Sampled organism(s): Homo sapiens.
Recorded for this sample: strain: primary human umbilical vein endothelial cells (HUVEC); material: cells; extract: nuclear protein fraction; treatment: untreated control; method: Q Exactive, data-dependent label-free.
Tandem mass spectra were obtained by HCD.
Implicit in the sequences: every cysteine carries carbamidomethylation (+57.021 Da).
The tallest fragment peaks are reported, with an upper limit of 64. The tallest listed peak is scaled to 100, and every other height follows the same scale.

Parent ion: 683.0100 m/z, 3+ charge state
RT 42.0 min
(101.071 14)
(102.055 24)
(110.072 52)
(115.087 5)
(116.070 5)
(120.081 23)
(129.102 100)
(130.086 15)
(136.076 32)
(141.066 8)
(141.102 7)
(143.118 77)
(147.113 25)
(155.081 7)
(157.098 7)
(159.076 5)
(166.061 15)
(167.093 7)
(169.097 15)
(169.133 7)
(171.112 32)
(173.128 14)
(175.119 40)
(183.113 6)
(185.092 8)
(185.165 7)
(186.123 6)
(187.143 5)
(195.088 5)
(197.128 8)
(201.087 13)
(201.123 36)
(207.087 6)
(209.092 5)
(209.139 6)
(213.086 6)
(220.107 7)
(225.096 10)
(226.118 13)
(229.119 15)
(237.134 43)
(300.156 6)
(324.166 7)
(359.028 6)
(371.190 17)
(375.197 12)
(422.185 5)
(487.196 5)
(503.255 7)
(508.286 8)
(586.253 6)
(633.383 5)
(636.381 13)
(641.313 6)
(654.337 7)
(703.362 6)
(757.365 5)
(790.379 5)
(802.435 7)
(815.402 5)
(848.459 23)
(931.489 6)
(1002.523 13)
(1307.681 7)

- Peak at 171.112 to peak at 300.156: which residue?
  Between the peaks lies a gap of 129.044, matching glutamate (E), for which the residue mass is 129.043.

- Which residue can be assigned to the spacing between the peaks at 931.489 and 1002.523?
  They sit 71.034 apart, and that matches alanine (A) (residue mass 71.037).

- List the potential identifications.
  1) GLEAVSDSGTKAEVSIQNNK, 90%

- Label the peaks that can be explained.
  imm(Q) = 101.071, imm(E) = 102.055, y1-H2O = 129.102, y1-NH3 = 130.086, a2 = 143.118, y1 = 147.113, b2 = 171.112, b3 = 300.156, b4 = 371.190, y3 = 375.197, y4 = 503.255, y6 = 703.362, y7 = 802.435, y8 = 931.489, y9 = 1002.523

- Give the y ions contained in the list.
  y1, y3, y4, y6, y7, y8 and y9.

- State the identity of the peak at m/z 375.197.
  m/z 375.197 is due to y3, that is, the last 3 residues (NNK), charge 1+.

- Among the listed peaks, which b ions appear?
  b2, b3 and b4.

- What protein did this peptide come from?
  Filamin-B (FLNB, O75369), residues 1167 to 1186.